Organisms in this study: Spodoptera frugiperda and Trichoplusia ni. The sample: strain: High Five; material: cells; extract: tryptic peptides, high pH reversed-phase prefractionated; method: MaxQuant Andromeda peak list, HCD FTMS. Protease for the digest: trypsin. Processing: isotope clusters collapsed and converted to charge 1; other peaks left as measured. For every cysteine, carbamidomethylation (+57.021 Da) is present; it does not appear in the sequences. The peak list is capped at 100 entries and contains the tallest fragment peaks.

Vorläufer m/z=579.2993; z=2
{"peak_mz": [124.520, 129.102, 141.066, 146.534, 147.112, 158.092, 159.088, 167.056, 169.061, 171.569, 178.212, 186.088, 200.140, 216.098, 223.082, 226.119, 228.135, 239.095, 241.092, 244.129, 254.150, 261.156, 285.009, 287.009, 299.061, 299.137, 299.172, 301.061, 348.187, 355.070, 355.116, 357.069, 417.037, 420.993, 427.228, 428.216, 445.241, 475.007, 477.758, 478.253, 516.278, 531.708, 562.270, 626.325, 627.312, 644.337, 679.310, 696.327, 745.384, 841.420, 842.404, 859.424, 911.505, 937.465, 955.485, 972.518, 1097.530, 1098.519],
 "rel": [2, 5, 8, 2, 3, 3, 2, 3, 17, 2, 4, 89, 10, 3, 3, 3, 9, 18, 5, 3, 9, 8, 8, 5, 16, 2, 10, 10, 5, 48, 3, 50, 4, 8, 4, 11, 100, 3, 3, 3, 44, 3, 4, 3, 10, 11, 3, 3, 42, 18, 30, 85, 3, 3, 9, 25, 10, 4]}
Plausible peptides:
1. ANINTQAPSNK (99%)
PTMs: none
Calculated mass: 1156.5836 Da
Mass error: +0.3 ppm
Intensity explained: 70%
Order not shown by the fragments: A1-N2
Fragment ions: y1 = 147.112, y2 = 261.156, y3 = 348.187, y4 = 445.241, y5 = 516.278, y6 = 644.337, y7 = 745.384, y8 = 859.424, y9 = 972.518, b2 = 186.088, b3 = 299.172, y1-18 = 129.102, y2-17 = 244.129, y4-18 = 427.228, y4-17 = 428.216, y6-18 = 626.325, y6-17 = 627.312, y8-18 = 841.420, y8-17 = 842.404, y9-17 = 955.485, y9-18(2+) = 477.758, b2-17 = 169.061, b7-17 = 696.327, a2 = 158.092, int(NI-28) = 200.140, int(NT) = 216.098, int(NI) = 228.135, int(PSN) = 299.137